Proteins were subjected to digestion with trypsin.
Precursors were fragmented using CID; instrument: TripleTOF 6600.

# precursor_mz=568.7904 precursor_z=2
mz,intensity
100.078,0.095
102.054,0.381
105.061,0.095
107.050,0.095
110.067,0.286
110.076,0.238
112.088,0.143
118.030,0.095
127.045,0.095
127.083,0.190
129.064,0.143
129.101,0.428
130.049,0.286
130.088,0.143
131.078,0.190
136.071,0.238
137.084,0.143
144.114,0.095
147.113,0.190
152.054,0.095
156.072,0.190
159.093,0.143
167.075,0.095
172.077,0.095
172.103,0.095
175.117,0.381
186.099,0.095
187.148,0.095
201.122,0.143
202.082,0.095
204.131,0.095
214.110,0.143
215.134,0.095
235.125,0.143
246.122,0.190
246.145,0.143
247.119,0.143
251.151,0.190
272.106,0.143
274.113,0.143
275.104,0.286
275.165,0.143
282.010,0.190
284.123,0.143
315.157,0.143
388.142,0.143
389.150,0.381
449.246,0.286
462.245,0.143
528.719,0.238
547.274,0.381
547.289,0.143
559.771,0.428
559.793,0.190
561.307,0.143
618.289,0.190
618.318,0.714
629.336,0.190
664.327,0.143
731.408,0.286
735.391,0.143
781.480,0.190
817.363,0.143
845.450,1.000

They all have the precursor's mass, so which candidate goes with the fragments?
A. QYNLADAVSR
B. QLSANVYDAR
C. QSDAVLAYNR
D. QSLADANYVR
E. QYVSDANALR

A.

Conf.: 98%
Assignments: 845.45 (y8), 618.32 (y6), 175.12 (y1), 389.15 (b3-NH3), 275.10 (b2-NH3), 731.41 (y7), 559.79 (precursor-H2O 2+), 112.09 (Imm-R-NH3), 274.11 (b2-H2O), 547.29 (y5)